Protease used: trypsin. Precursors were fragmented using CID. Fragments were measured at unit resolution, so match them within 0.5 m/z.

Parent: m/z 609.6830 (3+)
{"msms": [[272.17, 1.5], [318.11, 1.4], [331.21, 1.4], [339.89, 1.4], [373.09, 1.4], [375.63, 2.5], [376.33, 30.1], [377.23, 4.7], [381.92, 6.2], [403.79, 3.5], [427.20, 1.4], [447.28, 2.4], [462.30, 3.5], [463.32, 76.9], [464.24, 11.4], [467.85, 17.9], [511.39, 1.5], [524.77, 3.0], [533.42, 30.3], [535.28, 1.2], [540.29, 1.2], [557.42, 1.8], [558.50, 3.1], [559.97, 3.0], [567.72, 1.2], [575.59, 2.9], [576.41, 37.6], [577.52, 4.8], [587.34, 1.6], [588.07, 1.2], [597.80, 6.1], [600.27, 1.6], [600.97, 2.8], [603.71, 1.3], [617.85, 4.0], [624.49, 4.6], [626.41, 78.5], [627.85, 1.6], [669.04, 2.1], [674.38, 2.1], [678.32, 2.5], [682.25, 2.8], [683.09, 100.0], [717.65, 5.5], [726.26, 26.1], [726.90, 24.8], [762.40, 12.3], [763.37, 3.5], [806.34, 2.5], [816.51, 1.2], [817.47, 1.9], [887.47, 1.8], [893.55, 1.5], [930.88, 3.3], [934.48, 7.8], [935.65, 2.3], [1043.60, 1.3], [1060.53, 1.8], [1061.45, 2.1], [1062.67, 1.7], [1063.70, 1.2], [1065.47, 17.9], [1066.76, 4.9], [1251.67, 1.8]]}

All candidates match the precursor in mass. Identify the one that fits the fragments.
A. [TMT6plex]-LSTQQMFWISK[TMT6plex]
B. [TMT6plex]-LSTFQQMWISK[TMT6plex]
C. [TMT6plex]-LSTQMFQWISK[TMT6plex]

B, i.e. [TMT6plex]-LSTFQQMWISK[TMT6plex]. Matched ions (b and y): 7 for A, 14 for B and 7 for C.

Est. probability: 99%
Peak identities: b9^2 = 683.09 | b8^2 = 626.41 | y2 = 463.32 | y3 = 576.41 | b7^2 = 533.42 | y1 = 376.33 | b10^2 = 726.26 | b7 = 1065.47 | b6^2 = 467.85 | y4 = 762.40 | y2 isotope = 464.24 | b6 = 934.48 | y4^2 = 381.92 | y3 isotope = 577.52 | y1 isotope = 377.23 | b5^2 = 403.79 | y4 isotope = 763.37 | y7^2 = 575.59 | b4 = 678.32 | b5 = 806.34 | y5^2 = 447.28 | b6 isotope = 935.65 | b8 = 1251.67